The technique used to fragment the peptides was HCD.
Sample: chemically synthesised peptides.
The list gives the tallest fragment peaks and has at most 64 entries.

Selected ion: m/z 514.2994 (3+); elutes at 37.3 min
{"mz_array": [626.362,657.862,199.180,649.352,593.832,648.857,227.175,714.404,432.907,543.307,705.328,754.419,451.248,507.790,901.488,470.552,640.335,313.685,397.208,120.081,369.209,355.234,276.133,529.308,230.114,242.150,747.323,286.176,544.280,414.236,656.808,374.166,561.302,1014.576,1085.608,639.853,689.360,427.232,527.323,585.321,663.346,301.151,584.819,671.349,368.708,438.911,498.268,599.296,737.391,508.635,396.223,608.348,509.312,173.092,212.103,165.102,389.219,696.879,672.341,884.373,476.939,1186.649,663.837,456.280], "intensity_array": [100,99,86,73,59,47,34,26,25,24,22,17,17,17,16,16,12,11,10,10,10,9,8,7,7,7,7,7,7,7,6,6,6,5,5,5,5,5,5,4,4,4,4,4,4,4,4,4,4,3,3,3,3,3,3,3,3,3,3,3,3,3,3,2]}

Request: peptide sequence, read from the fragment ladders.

Neutral precursor mass: 1539.876 Da, from m/z 514.2994 at charge 3+.

y series, C-terminal end first, starting from the mass of water plus a proton (19.018):
y ion 529.308: +510.290 = a gap, not read here
y ion 626.362: +97.054 = P
y ion 754.419: +128.057 = Q
y ion 901.488: +147.069 = F
y ion 1014.576: +113.088 = L/I
y ion 1085.608: +71.032 = A
y ion 1186.649: +101.041 = T
From the final y ion to the whole peptide (MH+): 354.23 = a gap, not read here

Starting from a proton (1.007), the b series reads from the N-terminus:
b2 227.175: +226.168 = a gap consistent with L/I + L/I
b3 355.234: +128.059 = Q
b4 456.280: +101.046 = T
b5 527.323: +71.043 = A

These singly charged ions give only part of the sequence: [226.168 Da]QTALFQP[510.290 Da]. Any L could be I.

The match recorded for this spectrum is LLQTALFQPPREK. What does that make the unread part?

226.168 = LL (calculated 226.168)
510.290 = PREK (calculated 510.291)
Its calculated mass is 1539.877 Da, and the precursor gives 1539.876.

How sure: 99%
Annotated peaks: 120.081 -> F immonium, 173.092 -> int. TA, 199.180 -> a2, 212.103 -> int. QT-18, 227.175 -> b2, 230.114 -> int. QT, 242.150 -> int. LQ, 276.133 -> int. FQ, 286.176 -> int. TAL, 301.151 -> int. QTA, 313.685 -> y5(2+), 355.234 -> b3, 368.708 -> y6-18(2+), 389.219 -> int. LFQ, 396.223 -> y10(3+), 414.236 -> int. LQTA, 438.911 -> y11(3+), 451.248 -> y7(2+), 456.280 -> b4, 507.790 -> y8(2+), 509.312 -> b5-18, 527.323 -> b5, 529.308 -> y4, 543.307 -> y9(2+), 585.321 -> y10-17(2+), 593.832 -> y10(2+), 608.348 -> y5-18, 626.362 -> y5, 648.857 -> y11-18(2+), 649.352 -> y11-17(2+), 657.862 -> y11(2+), 714.404 -> y12(2+), 737.391 -> y6-17, 754.419 -> y6, 901.488 -> y7, 1014.576 -> y8, 1085.608 -> y9, 1186.649 -> y10